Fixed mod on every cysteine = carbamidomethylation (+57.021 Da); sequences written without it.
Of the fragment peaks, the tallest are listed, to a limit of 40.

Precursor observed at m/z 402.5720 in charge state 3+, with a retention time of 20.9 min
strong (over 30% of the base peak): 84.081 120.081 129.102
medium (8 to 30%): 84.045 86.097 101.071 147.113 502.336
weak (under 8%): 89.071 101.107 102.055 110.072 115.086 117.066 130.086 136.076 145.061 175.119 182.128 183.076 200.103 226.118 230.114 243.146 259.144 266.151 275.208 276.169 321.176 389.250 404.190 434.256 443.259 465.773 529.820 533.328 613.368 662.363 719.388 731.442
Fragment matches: 147.113 (y1), 275.208 (y2), 389.250 (y3), 502.336 (y4), 731.442 (y6), 465.773 (y8^2+), 529.820 (y9^2+), 276.169 (b2), 129.102 (y1-H2O), 130.086 (y1-NH3), 613.368 (y5-NH3), 259.144 (b2-NH3), 84.045 (immonium Q-NH3), 84.081 (immonium K-NH3), 86.097 (immonium L/I), 101.071 (immonium Q), 101.107 (immonium K), 120.081 (immonium F)
Candidates: {"FKAQTQLNKK": "confident"}
Molecular formula: C54H92N16O15
Precursor error: +1.1 ppm
Explained intensity: 79%
Protein's organism: Homo sapiens
Observed mass: 1204.694 Da

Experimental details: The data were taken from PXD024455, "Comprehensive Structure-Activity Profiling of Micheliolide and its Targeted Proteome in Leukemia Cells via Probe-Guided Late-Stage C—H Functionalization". Taxonomy: Homo sapiens. Experimental condition: strain: M9-ENL1; material: cell lysate; extract: neutravidin pull-down with biotinylated micheliolide probe. enzyme=trypsin. Instrument: Q Exactive Plus; fragmentation: HCD.